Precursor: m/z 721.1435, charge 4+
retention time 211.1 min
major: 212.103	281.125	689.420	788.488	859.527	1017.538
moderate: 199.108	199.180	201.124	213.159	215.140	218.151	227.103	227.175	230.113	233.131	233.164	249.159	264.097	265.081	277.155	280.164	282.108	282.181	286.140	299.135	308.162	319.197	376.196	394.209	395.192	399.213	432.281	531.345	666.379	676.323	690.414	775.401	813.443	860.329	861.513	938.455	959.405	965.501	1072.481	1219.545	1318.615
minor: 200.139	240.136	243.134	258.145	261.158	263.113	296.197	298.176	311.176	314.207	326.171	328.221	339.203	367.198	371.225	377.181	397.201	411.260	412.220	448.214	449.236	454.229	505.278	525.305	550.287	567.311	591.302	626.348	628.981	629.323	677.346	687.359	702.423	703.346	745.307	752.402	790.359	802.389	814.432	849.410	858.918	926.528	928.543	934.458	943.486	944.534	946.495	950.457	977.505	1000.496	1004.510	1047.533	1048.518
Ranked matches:
1. NPSLLTPEVHASLDKFLC[+57.0215]AVGTVLTAK (fairly high)
Molecular formula: C129H213N33O39S | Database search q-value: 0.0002 | Species: Taeniopygia guttata | Order not shown by the fragments: N1-P2, P7-C18, G21-T22, A26-K27
Ion assignments:
- y9, 859.53
- b2, 212.10
- y7, 689.42
- y8, 788.49
- b3-H2O, 281.13
- y2-NH3, 201.12
- b4-H2O, 394.21
- y3, 319.20
- internal PEV-H2O, 308.16
- y2, 218.15
- y4, 432.28
- b3, 299.14
- b3-NH3, 282.11
- b4-NH3, 395.19
- internal PSL-H2O, 280.16
- y5, 531.35
- internal VGT-H2O, 240.14
- internal PSL, 298.18
- b4, 412.22
- b6, 626.35
- internal SLL, 314.21
- internal PEV, 326.17
- b5, 525.31
- internal SLL-H2O, 296.20
- y2-H2O, 200.14
- internal LLT, 328.22
- internal PSLL, 411.26
- b19(2+), 1047.53
- internal VGT, 258.15

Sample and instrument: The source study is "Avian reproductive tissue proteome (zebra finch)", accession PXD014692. Sampled organism(s): Taeniopygia guttata. Recorded for this sample: run type: fraction series; extract: RIPA buffer protein extract, SDS-PAGE in-gel tryptic digest. The digestion used trypsin. Fragment spectra were generated by HCD and measured on Q Exactive.